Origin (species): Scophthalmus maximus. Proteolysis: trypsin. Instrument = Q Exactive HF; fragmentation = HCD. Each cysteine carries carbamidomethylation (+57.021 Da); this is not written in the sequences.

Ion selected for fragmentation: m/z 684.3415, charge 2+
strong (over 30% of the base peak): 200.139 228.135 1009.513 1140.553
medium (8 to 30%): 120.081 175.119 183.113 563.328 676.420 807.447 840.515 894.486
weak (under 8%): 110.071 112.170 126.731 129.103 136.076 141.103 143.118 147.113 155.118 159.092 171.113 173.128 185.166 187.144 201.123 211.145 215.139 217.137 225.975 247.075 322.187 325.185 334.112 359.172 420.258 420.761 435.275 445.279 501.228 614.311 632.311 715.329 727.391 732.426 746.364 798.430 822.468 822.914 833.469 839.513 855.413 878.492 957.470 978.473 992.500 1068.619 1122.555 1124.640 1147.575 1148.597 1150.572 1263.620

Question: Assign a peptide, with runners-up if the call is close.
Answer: NIMDSMLQLFR
Match confidence: 99%

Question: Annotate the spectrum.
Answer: y1+ at 175.119; y2+ at 322.187; y3+ at 435.275; y4+ at 563.328; y5+ at 676.420; y6+ at 807.447; y7+ at 894.486; y8+ at 1009.513; y9+ at 1140.553; b2+ at 228.135; b3+ at 359.172; y9-H2O+ at 1122.555; a2+ at 200.139; internal-MD at 247.075; F immonium at 120.081
Probably co-isolated: TQLDQEIEFLTSSIGQLK (3+), giving y1+ at 147.113; y4+ at 445.279; b6+ at 715.329; y7+ at 732.426; y8+ at 833.469